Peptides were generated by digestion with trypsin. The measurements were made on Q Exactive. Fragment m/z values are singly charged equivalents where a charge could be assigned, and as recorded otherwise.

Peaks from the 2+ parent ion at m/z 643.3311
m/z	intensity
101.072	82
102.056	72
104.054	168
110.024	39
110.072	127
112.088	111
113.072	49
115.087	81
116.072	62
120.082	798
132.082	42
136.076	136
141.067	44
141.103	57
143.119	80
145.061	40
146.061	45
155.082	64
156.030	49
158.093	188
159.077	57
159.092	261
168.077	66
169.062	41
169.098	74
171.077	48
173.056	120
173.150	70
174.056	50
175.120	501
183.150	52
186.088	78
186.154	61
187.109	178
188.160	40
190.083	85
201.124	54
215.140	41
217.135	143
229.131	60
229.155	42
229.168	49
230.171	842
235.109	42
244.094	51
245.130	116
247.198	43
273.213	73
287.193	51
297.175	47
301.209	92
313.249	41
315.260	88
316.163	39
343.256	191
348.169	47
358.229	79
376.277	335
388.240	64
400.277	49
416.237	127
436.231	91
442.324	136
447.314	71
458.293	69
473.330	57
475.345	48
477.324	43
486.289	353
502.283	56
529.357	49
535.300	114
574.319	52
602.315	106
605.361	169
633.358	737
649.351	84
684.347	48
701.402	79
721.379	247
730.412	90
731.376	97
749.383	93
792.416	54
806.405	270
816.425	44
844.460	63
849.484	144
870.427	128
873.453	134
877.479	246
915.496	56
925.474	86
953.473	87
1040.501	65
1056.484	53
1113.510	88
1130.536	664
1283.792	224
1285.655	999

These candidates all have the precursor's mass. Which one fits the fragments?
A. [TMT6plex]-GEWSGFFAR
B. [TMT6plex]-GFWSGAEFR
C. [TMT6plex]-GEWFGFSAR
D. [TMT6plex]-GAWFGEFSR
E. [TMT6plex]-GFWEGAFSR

Option C. Match counts for b and y ions: 7 for A, 2 for B, 10 for C, 3 for D and 4 for E.

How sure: 0.99
Explained peaks: immonium E = 102.056 | immonium R-NH3 = 112.088 | immonium F = 120.082 | y1-NH3 = 158.093 | immonium W = 159.092 | y1 = 175.120 | y2-NH3 = 229.131 | intact tag = 230.171 | b1 = 287.193 | y3-NH3 = 316.163 | a2 = 388.240 | b2 = 416.237 | a3 = 574.319 | b3 = 602.315 | y6 = 684.347 | b4-H2O = 731.376 | b4 = 749.383 | b5 = 806.405 | y7 = 870.427 | a6 = 925.474 | b6 = 953.473 | b7 = 1040.501 | precursor = 1285.655